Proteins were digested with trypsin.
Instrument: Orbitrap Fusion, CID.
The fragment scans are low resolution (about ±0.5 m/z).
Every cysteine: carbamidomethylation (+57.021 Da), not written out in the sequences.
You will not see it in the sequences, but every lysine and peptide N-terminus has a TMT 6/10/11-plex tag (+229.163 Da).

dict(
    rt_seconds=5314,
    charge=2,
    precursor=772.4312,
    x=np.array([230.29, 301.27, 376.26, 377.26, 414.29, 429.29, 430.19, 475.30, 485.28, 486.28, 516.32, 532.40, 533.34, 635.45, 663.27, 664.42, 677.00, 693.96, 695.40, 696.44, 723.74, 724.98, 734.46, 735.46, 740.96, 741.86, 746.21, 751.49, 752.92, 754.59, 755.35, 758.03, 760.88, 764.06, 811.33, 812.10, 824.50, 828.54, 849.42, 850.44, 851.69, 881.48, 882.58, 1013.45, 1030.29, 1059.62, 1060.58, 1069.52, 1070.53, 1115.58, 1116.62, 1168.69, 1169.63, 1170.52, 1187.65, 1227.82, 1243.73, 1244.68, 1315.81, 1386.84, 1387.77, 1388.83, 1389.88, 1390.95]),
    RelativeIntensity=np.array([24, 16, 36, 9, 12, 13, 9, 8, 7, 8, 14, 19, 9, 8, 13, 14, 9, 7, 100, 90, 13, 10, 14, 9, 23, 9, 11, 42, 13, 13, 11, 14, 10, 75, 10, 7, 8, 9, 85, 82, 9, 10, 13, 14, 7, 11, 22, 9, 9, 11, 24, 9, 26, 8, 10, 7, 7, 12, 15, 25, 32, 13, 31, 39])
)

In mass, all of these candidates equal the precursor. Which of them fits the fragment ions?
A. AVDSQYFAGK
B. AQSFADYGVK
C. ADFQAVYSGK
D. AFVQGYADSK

Candidate B, AQSFADYGVK.

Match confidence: very high
Explained peaks: 301.27 b1 | 376.26 y1 | 377.26 y1 13C | 429.29 b2 | 475.30 y2 | 516.32 b3 | 532.40 y3 | 635.45 a4 | 663.27 b4 | 695.40 y4 | 734.46 b5 | 735.46 b5 13C | 849.42 b6 | 881.48 y6 | 1069.52 b8 | 1115.58 y8 | 1168.69 b9 | 1243.73 y9